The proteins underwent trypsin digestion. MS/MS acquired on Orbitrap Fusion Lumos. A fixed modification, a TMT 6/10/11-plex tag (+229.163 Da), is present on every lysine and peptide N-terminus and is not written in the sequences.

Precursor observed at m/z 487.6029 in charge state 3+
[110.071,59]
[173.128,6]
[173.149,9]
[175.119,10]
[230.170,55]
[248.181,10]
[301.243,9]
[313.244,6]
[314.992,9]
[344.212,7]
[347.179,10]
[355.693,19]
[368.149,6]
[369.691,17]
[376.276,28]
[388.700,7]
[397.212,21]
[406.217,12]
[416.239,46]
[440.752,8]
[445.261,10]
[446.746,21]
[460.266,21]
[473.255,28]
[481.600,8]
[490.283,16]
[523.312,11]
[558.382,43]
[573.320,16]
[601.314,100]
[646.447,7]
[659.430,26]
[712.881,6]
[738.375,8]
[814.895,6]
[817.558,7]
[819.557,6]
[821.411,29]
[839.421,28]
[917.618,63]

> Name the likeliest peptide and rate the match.
NEQHTVM[+15.9949]K
How sure: 0.99
Alternatives: n/a

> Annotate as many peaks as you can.
376.276 y1; 523.312 y2; 344.212 b1; 473.255 b2; 601.314 b3; 738.375 b4; 369.691 b4++; 839.421 b5; 558.382 y3-CH4SO; 659.430 y4-CH4SO; 821.411 b5-H2O; 445.261 a2; 573.320 a3; 481.600 precursor-H2O+++; 110.071 immonium H; 230.170 tag ion

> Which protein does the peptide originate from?
Eukaryotic translation initiation factor 2D (EIF2D, A0A8I3SBY8), residues 400 to 407; number of other genes with the same peptide: 1.

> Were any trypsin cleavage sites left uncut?
None.

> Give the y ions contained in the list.
y1 and y2.

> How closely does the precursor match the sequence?
Against the calculated m/z of 487.6026, the error is +0.7 ppm.